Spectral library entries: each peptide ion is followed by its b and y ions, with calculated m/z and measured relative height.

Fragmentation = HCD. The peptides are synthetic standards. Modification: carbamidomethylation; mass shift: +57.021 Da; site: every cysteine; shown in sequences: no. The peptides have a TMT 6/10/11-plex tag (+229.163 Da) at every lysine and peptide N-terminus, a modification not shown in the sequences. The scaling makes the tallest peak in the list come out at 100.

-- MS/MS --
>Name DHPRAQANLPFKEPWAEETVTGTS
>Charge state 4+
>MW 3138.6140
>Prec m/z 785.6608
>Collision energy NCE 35
106.050;8% y1
207.098;21% y2
264.119;4% y3
345.197;50% b1
365.167;6% y4
368.209;3% b4^2
373.867;5% b8^3
467.756;3% b6^2
482.256;7% b2
503.275;3% b7^2
560.296;36% b8^2
612.021;33% b12^3
616.839;37% b9^2
655.035;100% b13^3
665.365;3% b10^2
687.386;12% b14^3
738.899;7% b11^2
749.413;49% b15^3
773.092;47% b16^3
816.106;61% b17^3
859.120;76% b18^3
886.796;79% y22^3
892.803;36% b19^3
917.528;9% b12^2
925.826;9% b20^3
959.508;4% b21^3
982.049;13% b13^2
1232.670;5% b9

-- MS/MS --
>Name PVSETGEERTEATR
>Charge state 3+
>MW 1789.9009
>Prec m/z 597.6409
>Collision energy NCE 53
174.106;1% y3^2
175.119;100% y1
276.167;11% y2
327.223;5% b1
347.204;36% y3
367.201;5% y6^2
426.291;55% b2
431.723;5% y7^2
476.246;16% y4
496.244;2% y8^2
513.323;35% b3
577.294;22% y5
607.814;2% b9^2
642.366;19% b4
743.414;4% b5
800.435;5% b6
929.478;2% b7
1058.520;3% b8

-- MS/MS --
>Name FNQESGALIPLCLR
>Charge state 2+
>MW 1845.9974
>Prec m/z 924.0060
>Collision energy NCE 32
175.119;37% y1
288.203;9% y2
377.239;44% b1
448.234;7% y3
491.282;26% b2
561.318;3% y4
619.340;22% b3
658.370;100% y5
748.383;36% b4
771.455;16% y6
835.415;13% b5
884.539;14% y7
955.576;8% y8
963.473;42% b7
1012.597;19% y9
1076.557;67% b8
1099.629;37% y10
1189.641;87% b9
1228.672;20% y11
1286.694;1% b10
1356.730;11% y12
1399.778;4% b11
1470.773;26% y13
1559.809;3% b12

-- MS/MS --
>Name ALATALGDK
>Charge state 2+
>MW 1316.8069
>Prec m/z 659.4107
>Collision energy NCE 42
301.207;100% b1
376.276;97% y1
414.291;66% b2
485.328;47% b3
491.303;11% y2
548.324;33% y3
586.376;35% b4
657.413;29% b5
661.408;17% y4
732.445;14% y5
770.497;10% b6
827.519;3% b7
833.493;12% y6
904.530;10% y7
942.546;8% b8
1017.614;5% y8

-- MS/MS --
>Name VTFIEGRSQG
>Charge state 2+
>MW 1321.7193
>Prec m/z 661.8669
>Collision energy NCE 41
204.098;8% y2
291.130;9% y3
329.239;63% b1
430.286;56% b2
447.231;12% y4
504.252;79% y5
516.806;8% b7^2
577.355;100% b3
624.351;3% b9^2
633.295;16% y6
690.439;52% b4
746.379;17% y7
819.481;31% b5
876.503;18% b6
893.448;21% y8
994.495;56% y9

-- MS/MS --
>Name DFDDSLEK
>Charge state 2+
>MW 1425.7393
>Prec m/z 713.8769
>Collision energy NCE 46
345.197;100% b1
376.276;41% y1
492.266;14% b2
505.318;17% y2
607.292;50% b3
618.402;5% y3
705.434;12% y4
722.319;83% b4
809.352;24% b5
820.461;3% y5
922.436;3% b6
935.488;1% y6
1051.478;2% b7
1082.557;2% y7

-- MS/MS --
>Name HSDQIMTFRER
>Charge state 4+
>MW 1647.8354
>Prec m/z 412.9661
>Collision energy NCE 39
175.119;60% y1
184.118;89% b1^2
203.115;1% y4^3
227.634;25% b2^2
230.635;3% y3^2
285.148;62% b3^2
304.162;25% y2
349.177;21% b4^2
354.693;37% y5^2
367.229;100% b1
399.201;2% y9^3
405.719;1% b5^2
420.213;97% y6^2
454.261;12% b2
460.263;2% y3
476.755;41% y7^2
540.785;19% y8^2
569.288;37% b3
598.298;7% y9^2
607.331;3% y4
641.814;4% y10^2
673.348;3% b9^2
697.347;10% b4
708.379;5% y5
839.419;5% y6

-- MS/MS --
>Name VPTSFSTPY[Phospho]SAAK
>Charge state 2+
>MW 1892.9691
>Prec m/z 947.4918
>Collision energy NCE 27
329.239;100% b1
376.276;15% y1
426.291;1% b2
447.313;7% y2
518.350;3% y3
527.339;5% b3
605.382;2% y4
614.371;5% b4
761.440;8% b5
783.376;33% y12^2
848.472;8% b6
945.464;30% y6
949.519;18% b7
1046.512;7% y7
1133.544;7% y8
1280.613;4% y9
1367.645;3% y10
1447.671;2% b11
1518.708;3% b12
1565.745;32% y12

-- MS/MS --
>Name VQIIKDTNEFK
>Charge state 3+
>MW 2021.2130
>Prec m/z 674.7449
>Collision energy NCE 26
578.379;100% b6^2
750.445;33% b9^2
847.498;67% y10^2
867.477;33% y5